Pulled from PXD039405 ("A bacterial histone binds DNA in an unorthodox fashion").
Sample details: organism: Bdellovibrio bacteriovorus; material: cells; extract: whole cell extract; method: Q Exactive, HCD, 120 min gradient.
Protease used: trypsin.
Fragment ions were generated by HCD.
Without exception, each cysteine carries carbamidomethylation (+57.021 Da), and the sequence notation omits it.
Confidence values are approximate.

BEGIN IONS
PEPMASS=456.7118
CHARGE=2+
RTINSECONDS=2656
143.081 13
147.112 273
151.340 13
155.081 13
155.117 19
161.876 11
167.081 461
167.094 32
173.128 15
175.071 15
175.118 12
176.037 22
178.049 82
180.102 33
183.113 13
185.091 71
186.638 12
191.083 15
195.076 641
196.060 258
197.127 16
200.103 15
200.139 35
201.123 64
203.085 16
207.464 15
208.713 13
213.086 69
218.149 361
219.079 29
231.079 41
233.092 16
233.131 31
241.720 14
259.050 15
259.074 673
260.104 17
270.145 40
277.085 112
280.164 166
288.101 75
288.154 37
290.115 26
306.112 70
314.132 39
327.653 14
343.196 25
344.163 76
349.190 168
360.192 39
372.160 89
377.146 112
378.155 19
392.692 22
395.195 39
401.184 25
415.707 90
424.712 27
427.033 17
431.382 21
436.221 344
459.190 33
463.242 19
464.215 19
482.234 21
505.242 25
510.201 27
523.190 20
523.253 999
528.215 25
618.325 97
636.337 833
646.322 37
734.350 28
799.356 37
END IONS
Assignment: EM[Oxidation]ISSMAK
ID confidence: very high, 99%
Could also be: none
Modifications: oxidation on M2 | Molecular formula: C36H65N9O14S2 | Calculated monoisotopic mass: 911.4092 Da | Error: -0.2 ppm | Cleavages seen: 6 of 7 | Protein: Alanine dehydrogenase (alaDH, Q6MKC3) | Taxon: Bdellovibrio bacteriovorus | Order not fixed by the main ion series: E1-M2
Peaks accounted for: y1 = 147.112 | int(SS) = 175.071 | int(SM-CO) = 191.083 | y2-H2O = 200.139 | y2-NH3 = 201.123 | int(MA) = 203.085 | b2-CH4SO = 213.086 | y2 = 218.149 | int(SM) = 219.079 | b2-H2O = 259.074 | int(ISS-H2O) = 270.145 | b2 = 277.085 | int(SSM-H2O) = 288.101 | int(ISS) = 288.154 | int(SMA) = 290.115 | int(SSM) = 306.112 | y3 = 349.190 | b3-H2O = 372.160 | int(SSMA) = 377.146 | p-CH4SO^2+ = 424.712 | y4 = 436.221 | b4-H2O = 459.190 | y5-H2O = 505.242 | y5 = 523.253 | y6-H2O = 618.325 | y6 = 636.337